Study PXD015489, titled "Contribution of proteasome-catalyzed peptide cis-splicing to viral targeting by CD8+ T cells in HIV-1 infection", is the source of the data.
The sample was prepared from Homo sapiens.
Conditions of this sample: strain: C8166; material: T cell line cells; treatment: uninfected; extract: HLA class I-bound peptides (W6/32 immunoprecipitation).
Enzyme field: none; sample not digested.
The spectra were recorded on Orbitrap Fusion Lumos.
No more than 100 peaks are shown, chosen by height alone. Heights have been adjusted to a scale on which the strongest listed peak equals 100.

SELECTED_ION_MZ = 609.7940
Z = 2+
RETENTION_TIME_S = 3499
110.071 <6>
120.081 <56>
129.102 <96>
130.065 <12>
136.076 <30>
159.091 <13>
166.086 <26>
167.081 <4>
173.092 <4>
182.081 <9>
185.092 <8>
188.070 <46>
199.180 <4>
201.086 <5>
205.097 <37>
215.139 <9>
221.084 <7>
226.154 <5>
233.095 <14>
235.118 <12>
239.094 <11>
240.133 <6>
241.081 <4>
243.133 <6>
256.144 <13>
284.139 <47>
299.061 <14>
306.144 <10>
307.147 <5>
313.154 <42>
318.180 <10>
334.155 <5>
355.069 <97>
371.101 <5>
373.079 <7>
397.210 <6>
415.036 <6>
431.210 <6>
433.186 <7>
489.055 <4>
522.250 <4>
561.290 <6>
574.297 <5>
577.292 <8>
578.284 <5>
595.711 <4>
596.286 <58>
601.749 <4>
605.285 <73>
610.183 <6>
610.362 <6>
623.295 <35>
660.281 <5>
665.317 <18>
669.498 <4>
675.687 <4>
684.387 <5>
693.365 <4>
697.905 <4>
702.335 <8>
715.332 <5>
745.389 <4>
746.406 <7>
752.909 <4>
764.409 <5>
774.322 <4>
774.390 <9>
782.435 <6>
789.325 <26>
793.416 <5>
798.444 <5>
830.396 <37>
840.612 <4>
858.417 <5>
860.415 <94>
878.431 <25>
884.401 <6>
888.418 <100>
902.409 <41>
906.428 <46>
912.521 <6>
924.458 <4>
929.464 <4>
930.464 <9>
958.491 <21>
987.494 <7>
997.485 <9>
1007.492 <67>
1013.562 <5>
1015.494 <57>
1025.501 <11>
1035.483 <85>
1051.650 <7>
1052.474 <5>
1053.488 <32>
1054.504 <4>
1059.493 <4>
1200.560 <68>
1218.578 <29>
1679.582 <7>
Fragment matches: y1 +F at 166.086 | y2 +F at 313.154 | y4 +PW at 596.286 | y6 +PH at 830.396 | y7 +K at 958.491 | b5 at 623.295 | b7 +PW at 906.428 | b8 +F at 1053.488 | b5-H2O at 605.285 | b6-H2O at 702.335 | b7-H2O at 888.418 | b8-H2O at 1035.483 | a2 at 233.095 | a7 at 878.431 | a8 at 1025.501 | precursor at 1218.578 | internal PWF at 431.210 | internal PHPWF at 665.317 | Imm-H at 110.071 | Imm-F at 120.081 | Imm-W at 159.091
Interpretation: EMKPHPWFF
Match confidence: 0.99
Modifications: none
Formula: C61H79N13O12S
Calculated mass: 1217.5692 Da
Error: +3.5 ppm
Matched intensity: 40%
Bonds covered: 5 of 8